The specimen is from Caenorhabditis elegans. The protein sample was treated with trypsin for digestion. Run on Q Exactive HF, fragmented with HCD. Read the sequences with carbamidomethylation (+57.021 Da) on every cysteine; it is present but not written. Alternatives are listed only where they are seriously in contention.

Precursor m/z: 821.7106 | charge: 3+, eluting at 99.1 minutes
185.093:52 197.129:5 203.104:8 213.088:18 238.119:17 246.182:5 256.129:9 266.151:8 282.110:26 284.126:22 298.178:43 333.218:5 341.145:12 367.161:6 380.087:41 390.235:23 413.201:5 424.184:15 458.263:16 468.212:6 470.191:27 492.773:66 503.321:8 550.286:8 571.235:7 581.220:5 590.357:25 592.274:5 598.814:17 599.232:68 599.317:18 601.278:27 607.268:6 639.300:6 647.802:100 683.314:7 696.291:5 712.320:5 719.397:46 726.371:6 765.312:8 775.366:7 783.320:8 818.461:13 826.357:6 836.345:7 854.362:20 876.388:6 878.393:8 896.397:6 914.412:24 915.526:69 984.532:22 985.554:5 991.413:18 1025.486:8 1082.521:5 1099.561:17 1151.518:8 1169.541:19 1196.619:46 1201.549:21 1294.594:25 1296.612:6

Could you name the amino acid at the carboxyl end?
Residue: lysine (K).

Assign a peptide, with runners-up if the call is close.
TTLPGEGEEPSAPDS[Phospho]PVESLGSVK (prob. 99%)

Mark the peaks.
185.093 b2-H2O | 197.129 PV internal | 203.104 b2 | 213.088 PD internal | 238.119 PSA-H2O internal | 246.182 y2 | 256.129 PSA internal | 284.126 PGE internal | 298.178 b3-H2O | 333.218 y3 | 341.145 PGEG internal | 380.087 PDS[Phospho] internal | 390.235 y4 | 458.263 y9++ | 468.212 PSAPD internal | 470.191 PGEGE internal | 492.773 y10-H3PO4++ | 503.321 y5 | 550.286 y11-H3PO4++ | 590.357 y6 | 598.814 y12-H3PO4++ | 599.232 PGEGEE internal | 599.317 y12-H3PO4++ M+1 | 647.802 y12++ | 683.314 y13++ | 719.397 y7 | 726.371 y15-H3PO4++ | 775.366 y15++ | 818.461 y8 | 896.397 b9-H2O | 914.412 b9 | 915.526 y9 | 984.532 y10-H3PO4 | 1025.486 y21-H3PO4++ | 1082.521 y10 | 1099.561 y11-H3PO4 | 1151.518 b12-H2O | 1169.541 b12 | 1196.619 y12-H3PO4 | 1294.594 y12

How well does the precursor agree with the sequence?
We calculate m/z 821.7107, so the error is -0.1 ppm.